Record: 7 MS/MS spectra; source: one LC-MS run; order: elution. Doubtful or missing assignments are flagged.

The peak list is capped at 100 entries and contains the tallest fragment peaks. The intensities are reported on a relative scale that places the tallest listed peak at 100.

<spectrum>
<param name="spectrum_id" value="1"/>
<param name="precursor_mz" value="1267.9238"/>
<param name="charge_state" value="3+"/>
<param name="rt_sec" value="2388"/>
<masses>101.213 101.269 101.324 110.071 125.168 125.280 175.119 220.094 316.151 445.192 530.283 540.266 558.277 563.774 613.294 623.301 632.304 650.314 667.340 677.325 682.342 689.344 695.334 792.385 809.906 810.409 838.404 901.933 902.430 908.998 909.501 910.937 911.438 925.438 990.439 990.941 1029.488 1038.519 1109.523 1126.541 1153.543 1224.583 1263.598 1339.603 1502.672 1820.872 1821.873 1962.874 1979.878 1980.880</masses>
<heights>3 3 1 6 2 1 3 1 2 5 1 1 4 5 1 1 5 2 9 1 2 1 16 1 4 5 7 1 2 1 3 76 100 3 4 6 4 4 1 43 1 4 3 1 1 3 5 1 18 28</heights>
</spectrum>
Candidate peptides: unassigned

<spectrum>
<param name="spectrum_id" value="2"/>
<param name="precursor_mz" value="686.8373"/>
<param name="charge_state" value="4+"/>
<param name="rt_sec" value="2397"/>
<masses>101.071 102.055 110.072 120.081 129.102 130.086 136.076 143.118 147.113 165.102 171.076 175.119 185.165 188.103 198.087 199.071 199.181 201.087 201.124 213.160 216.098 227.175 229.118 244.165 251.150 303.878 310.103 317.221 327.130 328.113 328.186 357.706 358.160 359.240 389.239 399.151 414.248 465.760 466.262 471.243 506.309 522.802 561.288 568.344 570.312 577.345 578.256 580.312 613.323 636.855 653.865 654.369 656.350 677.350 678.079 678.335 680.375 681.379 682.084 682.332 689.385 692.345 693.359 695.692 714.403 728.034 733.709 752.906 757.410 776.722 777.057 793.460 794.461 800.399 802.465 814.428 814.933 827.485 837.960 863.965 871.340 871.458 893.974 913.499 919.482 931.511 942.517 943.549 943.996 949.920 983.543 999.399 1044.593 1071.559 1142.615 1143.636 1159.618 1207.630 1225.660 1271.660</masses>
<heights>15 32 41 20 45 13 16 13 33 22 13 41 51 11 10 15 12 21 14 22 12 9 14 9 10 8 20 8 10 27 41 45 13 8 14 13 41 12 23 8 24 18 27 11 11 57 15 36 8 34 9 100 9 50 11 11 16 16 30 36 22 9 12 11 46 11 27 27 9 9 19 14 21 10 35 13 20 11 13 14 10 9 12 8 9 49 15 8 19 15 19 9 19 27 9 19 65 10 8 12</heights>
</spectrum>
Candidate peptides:
* QSEAENTEQVNKNSIEDIHAFAIR with an M+1 precursor (prob. 0.99)
Backbone bonds with an ion: 17 of 23
Interpreted peaks: 577.345 y5, 714.403 y6, 357.706 y6^2+, 175.119 y1, 110.072 Imm-H, 414.248 y7^2+, 682.332 prec-NH3^4+, 102.055 Imm-E, 682.084 prec-H2O^4+, 1071.559 y9, 328.113 b3-NH3, 733.709 y19^3+, 506.309 y4, 814.933 y14^2+ iso1, 120.081 Imm-F, 777.057 y20^3+ iso1, 101.071 a1, 942.517 y8, 199.071 b2-NH3, 949.920 b17-H2O^2+, 863.965 y15^2+, 399.151 b4-NH3, 814.428 y14^2+, 358.160 internal-IED, 216.098 b2, 693.359 y12^2+, 188.103 a2, 695.692 y18^3+, 827.485 y7, 800.399 y21^3+, 198.087 b2-H2O, 327.130 b3-H2O, 871.340 b8-H2O, 999.399 b9-H2O, 919.482 y16-NH3^2+, 776.722 y20^3+, 757.410 y13^2+, 359.240 y3, 471.243 internal-IEDI

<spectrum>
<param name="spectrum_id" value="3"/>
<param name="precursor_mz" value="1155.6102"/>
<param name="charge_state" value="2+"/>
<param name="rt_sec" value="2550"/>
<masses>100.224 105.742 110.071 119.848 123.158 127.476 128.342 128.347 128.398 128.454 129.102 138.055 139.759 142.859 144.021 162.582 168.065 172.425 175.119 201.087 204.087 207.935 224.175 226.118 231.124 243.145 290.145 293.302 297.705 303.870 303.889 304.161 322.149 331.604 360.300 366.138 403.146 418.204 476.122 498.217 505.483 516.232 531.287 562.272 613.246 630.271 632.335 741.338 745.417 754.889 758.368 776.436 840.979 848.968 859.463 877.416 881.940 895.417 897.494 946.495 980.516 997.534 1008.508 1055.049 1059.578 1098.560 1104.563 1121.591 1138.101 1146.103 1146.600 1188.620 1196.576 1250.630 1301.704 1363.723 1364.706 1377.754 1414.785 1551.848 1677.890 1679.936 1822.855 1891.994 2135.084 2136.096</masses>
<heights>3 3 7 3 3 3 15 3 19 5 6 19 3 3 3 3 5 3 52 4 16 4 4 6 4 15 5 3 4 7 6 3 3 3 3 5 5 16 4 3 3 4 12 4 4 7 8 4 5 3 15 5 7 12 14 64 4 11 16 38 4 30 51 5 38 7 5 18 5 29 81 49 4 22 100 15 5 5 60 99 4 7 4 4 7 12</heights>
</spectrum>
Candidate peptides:
* ISDAENKHILELSNLTIQDR with an M+1 precursor (prob. 0.99)
Backbone bonds with an ion: 18 of 19
Interpreted peaks: 1301.704 y11, 1551.848 y13, 1146.600 prec-NH3^2+, 877.416 b8-H2O, 1414.785 y12, 175.119 y1, 1008.508 b9, 1188.620 y10, 1059.578 y9, 946.495 y8, 997.534 y17^2+, 1146.103 prec-H2O^2+, 1250.630 b11, 1121.591 b10, 418.204 y3, 897.494 y15^2+, 243.145 internal-NK, 1363.723 b12, 758.368 b7, 859.463 y7, 531.287 y4, 2136.096 b19 iso1, 895.417 b8, 632.335 y5, 1679.936 y14, 1098.560 y19^2+, 110.071 Imm-H, 630.271 b6, 2135.084 b19, 1104.563 b10-NH3, 403.146 internal-SDAE, 1055.049 y18^2+, 290.145 y2, 745.417 y6, 776.436 y13^2+, 613.246 b6-NH3, 1677.890 b15, 980.516 a9, 201.087 internal-AE, 741.338 b7-NH3, 516.232 b5, 1891.994 b17, 498.217 b5-H2O

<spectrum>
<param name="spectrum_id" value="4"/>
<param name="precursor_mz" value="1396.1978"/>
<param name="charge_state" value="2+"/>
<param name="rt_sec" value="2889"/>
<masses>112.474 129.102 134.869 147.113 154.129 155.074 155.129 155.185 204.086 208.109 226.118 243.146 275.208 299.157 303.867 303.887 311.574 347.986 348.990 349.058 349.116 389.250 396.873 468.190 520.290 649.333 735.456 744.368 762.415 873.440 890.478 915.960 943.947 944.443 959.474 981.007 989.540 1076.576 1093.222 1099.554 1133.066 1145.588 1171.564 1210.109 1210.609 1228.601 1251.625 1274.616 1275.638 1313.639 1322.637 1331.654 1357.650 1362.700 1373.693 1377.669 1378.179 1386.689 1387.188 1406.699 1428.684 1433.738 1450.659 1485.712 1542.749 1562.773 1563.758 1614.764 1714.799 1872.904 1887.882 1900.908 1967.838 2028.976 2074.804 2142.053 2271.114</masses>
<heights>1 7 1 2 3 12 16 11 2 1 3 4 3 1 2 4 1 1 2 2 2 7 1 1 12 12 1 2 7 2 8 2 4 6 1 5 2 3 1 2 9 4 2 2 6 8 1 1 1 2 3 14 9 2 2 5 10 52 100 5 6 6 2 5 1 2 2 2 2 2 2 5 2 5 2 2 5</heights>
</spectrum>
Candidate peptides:
* ELEEISERLEEAGGATSVQIEMNKK with an M+1 precursor (prob. 0.99)
Backbone bonds with an ion: 18 of 24
Interpreted peaks: 1387.188 prec-NH3^2+, 1386.689 prec-H2O^2+, 649.333 y5, 520.290 y4, 1357.650 b11, 890.478 y7, 1228.601 b10, 762.415 y6, 129.102 y1-H2O, 389.250 y3, 1210.609 y22^2+ iso1, 1428.684 b12, 1433.738 y14, 1900.908 b18, 981.007 y18^2+, 2271.114 b21, 2028.976 b19, 1485.712 b13, 1145.588 y21^2+, 243.146 internal-NK, 1076.576 y9, 1322.637 b24^2+, 275.208 y2, 1210.109 y22^2+, 2142.053 b20, 1714.799 b16, 1872.904 a18, 1362.700 y13, 1562.773 y15, 1099.554 b9, 873.440 y7-NH3, 147.113 y1, 1313.639 b24-H2O^2+, 989.540 y8, 1274.616 y23^2+

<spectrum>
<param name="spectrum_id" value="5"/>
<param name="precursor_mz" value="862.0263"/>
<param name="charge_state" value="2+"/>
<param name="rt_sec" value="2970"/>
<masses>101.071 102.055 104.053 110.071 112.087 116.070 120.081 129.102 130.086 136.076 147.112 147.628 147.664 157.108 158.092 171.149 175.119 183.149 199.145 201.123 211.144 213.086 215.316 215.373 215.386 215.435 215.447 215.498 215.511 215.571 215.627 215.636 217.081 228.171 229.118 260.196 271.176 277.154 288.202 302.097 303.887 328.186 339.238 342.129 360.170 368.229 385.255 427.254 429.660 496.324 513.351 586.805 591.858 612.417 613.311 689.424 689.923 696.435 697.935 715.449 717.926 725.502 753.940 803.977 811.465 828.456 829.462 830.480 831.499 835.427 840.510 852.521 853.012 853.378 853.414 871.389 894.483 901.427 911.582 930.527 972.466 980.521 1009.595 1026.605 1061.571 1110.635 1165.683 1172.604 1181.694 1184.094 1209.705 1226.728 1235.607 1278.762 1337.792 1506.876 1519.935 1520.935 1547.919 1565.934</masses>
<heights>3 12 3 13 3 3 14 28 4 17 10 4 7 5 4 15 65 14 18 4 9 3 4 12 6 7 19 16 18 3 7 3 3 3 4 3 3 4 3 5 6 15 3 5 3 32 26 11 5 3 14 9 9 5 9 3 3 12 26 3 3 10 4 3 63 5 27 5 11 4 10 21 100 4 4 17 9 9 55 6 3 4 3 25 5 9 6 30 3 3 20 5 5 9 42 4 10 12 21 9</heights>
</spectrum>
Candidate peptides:
* VVEVIRDWLVKPIR with an M+1 precursor (prob. 0.99)
Backbone bonds with an ion: 12 of 13
Interpreted peaks: 853.012 prec-NH3^2+, 175.119 y1, 811.465 b7, 911.582 y7, 1337.792 b11, 368.229 y3-NH3, 697.935 y11^2+, 385.255 y3, 1026.605 y8, 1547.919 b13, 852.521 prec-H2O^2+, 1209.705 b10, 199.145 b2, 328.186 b3, 171.149 a2, 513.351 y4, 183.149 internal-PI-CO, 1520.935 a13 iso1, 696.435 b6, 102.055 Imm-E, 427.254 b4, 1519.935 a13, 725.502 y6, 211.144 internal-PI, 1278.762 y10-NH3, 1110.635 b9, 591.858 y9^2+, 1165.683 y9-NH3, 157.108 y1-H2O, 612.417 y5, 753.940 y12-NH3^2+, 201.123 internal-VE-CO, 1506.876 y12-NH3, 229.118 internal-VE, 980.521 b8-NH3, 158.092 y1-NH3, 689.923 y11-NH3^2+ iso1, 717.926 b12^2+, 112.087 Imm-R-NH3, 339.238 internal-KPI, 228.171 internal-VK, 496.324 y4-NH3, 288.202 y2, 689.424 y11-NH3^2+, 271.176 y2-NH3

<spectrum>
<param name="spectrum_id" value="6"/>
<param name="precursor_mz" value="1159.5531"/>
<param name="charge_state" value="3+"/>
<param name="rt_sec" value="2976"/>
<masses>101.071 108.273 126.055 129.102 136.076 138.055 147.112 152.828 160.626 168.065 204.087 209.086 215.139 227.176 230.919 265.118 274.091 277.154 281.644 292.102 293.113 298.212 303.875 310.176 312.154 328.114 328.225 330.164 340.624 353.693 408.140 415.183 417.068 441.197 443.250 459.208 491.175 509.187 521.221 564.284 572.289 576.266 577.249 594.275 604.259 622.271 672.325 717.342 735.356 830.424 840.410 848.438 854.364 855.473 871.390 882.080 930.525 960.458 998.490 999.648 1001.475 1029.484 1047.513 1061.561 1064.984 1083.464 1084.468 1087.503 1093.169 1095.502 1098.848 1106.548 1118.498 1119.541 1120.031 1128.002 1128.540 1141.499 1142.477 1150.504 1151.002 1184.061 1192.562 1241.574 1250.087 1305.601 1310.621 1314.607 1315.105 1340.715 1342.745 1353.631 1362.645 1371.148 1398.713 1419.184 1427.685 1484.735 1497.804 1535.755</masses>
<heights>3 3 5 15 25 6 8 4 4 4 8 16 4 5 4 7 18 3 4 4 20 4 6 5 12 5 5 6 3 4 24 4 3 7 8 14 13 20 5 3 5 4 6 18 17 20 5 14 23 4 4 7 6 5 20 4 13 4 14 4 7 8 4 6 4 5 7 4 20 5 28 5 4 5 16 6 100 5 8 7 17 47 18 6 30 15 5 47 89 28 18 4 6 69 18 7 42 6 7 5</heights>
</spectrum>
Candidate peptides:
* YEDTLLLEDQPTGENEMVIMRPGNKYEYK with an M+1 precursor (prob. 0.99)
Backbone bonds with an ion: 14 of 28
Interpreted peaks: 1128.540 y19^2+, 1315.105 y22^2+ iso1, 1371.148 y23^2+, 1314.607 y22^2+, 1184.061 y20-NH3^2+, 1427.685 y24^2+, 1250.087 y21^2+, 136.076 Imm-Y, 408.140 b3, 735.356 b6, 622.271 b5, 509.187 b4, 293.113 b2, 1398.713 y11, 594.275 a5, 1192.562 y20^2+, 604.259 b5-H2O, 1120.031 y19-NH3^2+, 129.102 y1-H2O, 1305.601 y22-H2O^2+, 717.342 b6-H2O, 998.490 y8, 459.208 internal-EDTL, 491.175 b4-H2O, 312.154 internal-DTL-H2O, 1029.484 y17^2+, 443.250 internal-DTLL, 147.112 y1, 1419.184 y24-NH3^2+, 265.118 a2, 848.438 b7, 1362.645 y23-NH3^2+, 1241.574 y21-NH3^2+, 330.164 internal-DTL, 227.176 internal-LL, 1119.541 y19-H2O^2+, 328.225 internal-TLL, 310.176 y2, 215.139 internal-TL, 830.424 b7-H2O, 101.071 Imm-Q

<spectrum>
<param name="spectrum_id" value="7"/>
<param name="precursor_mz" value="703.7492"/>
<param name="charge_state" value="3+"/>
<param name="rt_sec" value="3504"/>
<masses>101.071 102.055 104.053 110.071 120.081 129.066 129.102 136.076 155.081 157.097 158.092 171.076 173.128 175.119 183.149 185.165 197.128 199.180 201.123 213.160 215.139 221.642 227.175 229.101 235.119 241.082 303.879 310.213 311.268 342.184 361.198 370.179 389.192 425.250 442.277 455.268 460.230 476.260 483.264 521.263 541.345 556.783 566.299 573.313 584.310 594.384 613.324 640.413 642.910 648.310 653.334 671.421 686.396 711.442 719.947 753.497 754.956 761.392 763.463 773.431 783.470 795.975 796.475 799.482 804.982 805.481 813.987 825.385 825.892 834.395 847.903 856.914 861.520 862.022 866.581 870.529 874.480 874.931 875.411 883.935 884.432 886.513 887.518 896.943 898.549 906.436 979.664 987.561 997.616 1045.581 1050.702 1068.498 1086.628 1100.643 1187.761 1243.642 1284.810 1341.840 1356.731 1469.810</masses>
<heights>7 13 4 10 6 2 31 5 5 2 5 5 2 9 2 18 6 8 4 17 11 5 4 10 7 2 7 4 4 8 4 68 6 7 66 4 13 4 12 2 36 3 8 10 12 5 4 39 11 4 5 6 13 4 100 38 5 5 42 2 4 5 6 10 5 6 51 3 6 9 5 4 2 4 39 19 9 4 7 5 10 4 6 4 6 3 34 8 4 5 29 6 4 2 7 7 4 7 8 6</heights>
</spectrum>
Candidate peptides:
* C(+39.99)ILLTSPGPHALLLVVPLGR (prob. 0.70)
* other (prob. 0.30)
Interpreted peaks: 719.947 y14^2+, 370.179 b3, 442.277 y4, 813.987 y16^2+, 763.463 y15^2+, 866.581 y8, 640.413 y6, 753.497 y7, 541.345 y5, 979.664 y9, 1050.702 y10, 870.529 y17^2+, 185.165 internal-LV-CO, 213.160 internal-LV, 460.230 internal-PGPHA, 584.310 b5, 483.264 b4, 215.139 internal-LT, 642.910 y12^2+, 229.101 a2, 573.313 internal-PGPHAL, 110.071 Imm-H, 175.119 y1, 342.184 a3, 1356.731 b13, 199.180 internal-IL-CO, 566.299 b5-H2O, 1243.642 b12, 425.250 y4-NH3, 1341.840 y13, 235.119 internal-PH, 1187.761 y11, 197.128 internal-VP, 389.192 internal-PGPH, 671.421 y13^2+, 805.481 y16-NH3^2+, 1469.810 b14, 221.642 y4^2+, 594.384 y11^2+, 155.081 internal-PG, 804.982 y16-H2O^2+, 754.956 y15-NH3^2+, 653.334 b6-H2O, 158.092 y1-NH3, 862.022 y17-NH3^2+, 227.175 internal-IL, 613.324 b12-H2O^2+, 1284.810 y12, 455.268 a4, 310.213 internal-VPL, 556.783 b11-H2O^2+, 521.263 b10-H2O^2+, 861.520 y17-H2O^2+

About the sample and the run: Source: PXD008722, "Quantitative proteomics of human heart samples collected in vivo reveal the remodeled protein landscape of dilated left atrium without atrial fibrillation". Species sampled: Homo sapiens. Sample conditions: material: right atrium biopsy; clinical group: mitral valve regurgitation; fraction: 7. The peptides result from digestion with trypsin. Run on Q Exactive, fragmented with HCD.